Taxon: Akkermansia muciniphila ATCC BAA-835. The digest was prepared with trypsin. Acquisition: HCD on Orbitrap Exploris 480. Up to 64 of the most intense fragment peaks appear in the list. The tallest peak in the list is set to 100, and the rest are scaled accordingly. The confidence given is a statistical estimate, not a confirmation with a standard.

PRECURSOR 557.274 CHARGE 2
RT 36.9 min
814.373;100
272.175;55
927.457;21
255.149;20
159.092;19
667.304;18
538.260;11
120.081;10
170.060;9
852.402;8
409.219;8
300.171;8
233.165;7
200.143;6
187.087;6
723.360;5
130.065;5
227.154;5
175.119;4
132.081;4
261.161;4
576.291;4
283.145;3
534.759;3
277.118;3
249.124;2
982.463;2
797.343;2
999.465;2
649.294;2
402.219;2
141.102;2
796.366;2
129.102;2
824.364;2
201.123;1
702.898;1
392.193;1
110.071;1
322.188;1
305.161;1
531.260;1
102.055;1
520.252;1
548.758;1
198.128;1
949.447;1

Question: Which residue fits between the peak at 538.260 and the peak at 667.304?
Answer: gap=129.044; residue=glutamate (E); residue mass=129.043

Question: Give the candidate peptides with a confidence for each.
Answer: WIFEESFR
Confidence: almost certain, 99%
Lower-ranked matches: none

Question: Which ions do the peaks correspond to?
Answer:
102.055 immonium E
120.081 immonium F
159.092 immonium W
175.119 y_1
233.165 internal IF-CO
249.124 internal FE-CO
261.161 internal IF
272.175 a_2
277.118 internal FE
300.171 b_2
305.161 y_2-NH3
322.188 y_2
392.193 y_3-NH3
409.219 y_3
520.252 y_4-H2O
538.260 y_4
548.758 precursor-NH3++
649.294 y_5-H2O
667.304 y_5
796.366 y_6-H2O
797.343 y_6-NH3
814.373 y_6
927.457 y_7

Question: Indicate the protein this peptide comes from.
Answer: Sulfatase (Amuc_1033, B2UQX4), residues 407 to 414.

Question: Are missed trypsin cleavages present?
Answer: There are none.

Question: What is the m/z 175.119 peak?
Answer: m/z 175.119 corresponds to y_1, i.e. the last residue (R), charge 1+.